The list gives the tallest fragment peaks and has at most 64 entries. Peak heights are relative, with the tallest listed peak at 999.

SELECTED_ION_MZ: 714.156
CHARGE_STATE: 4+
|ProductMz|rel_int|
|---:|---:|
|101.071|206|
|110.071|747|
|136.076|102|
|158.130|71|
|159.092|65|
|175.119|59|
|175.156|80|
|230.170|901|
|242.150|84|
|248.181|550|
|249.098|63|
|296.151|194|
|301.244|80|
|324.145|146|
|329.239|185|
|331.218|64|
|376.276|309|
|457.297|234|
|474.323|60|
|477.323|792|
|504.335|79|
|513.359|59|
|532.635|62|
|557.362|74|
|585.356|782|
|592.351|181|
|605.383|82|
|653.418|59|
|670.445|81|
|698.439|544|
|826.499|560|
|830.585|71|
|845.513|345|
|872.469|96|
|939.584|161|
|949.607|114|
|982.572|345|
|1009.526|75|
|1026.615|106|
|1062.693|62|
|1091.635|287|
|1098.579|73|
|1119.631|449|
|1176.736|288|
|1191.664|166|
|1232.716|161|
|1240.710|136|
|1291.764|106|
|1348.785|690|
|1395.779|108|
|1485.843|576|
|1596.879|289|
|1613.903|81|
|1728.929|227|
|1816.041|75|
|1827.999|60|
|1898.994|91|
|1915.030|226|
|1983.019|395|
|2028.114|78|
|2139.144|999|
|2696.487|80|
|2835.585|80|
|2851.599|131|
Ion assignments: y1 +K[TMT6plex] = 376.276, y2 +T = 477.323, y3 +N[Deamidated] = 592.351, y4 +K[TMT6plex] = 949.607, y5 +L = 1062.693, y6 +N = 1176.736, y7 +D = 1291.764, y8 +G = 1348.785, y9 +H = 1485.843, y10 +Q = 1613.903, y11 +D = 1728.929, y12 +V = 1827.999, y13 +S = 1915.030, y14 +I = 2028.114, b1 +[TMT6plex]-V = 329.239, b2 +Q = 457.297, b3 +Q = 585.356, b4 +L = 698.439, b5 +Q = 826.499, b6 +I = 939.584, b7 +S = 1026.615, b9 +VD = 1240.710, y10-NH3 = 1596.879, y15-NH3 = 2139.144, a1 = 301.244, a3 = 557.362, a4 = 670.445, internal-QL = 242.150, Imm-Q = 101.071, Imm-H = 110.071, cleaved tag = 230.170
Best hit: [TMT6plex]-VQQLQISVDQHGDNLK[TMT6plex]N[Deamidated]TK[TMT6plex]
Confidence: very high, 99%
Modified residues: a TMT 6/10/11-plex tag on the N-terminus, a TMT 6/10/11-plex tag on K16, deamidation on N17 and a TMT 6/10/11-plex tag on K19
Cleavages seen: 18 of 18
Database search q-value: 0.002
Protein: Keratin, type II cytoskeletal 4 (KRT4, P19013)
Taxon: Homo sapiens
Observed mass: 2852.595 Da
Order not fixed by the main ion series: none

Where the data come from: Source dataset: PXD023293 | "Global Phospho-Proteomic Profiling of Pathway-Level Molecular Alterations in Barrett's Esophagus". Source organism: Homo sapiens. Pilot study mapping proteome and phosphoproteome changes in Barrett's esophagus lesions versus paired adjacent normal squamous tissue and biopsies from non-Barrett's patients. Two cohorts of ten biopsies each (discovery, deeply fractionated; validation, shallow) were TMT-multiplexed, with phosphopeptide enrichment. Sample conditions: material: esophageal biopsy; multiplexed: Barrett's esophagus, paired adjacent normal and non-Barrett's control biopsies. enzyme=trypsin. Spectra were acquired on Q Exactive HF-X. Charge deconvolution was applied to those fragments whose charge was readable.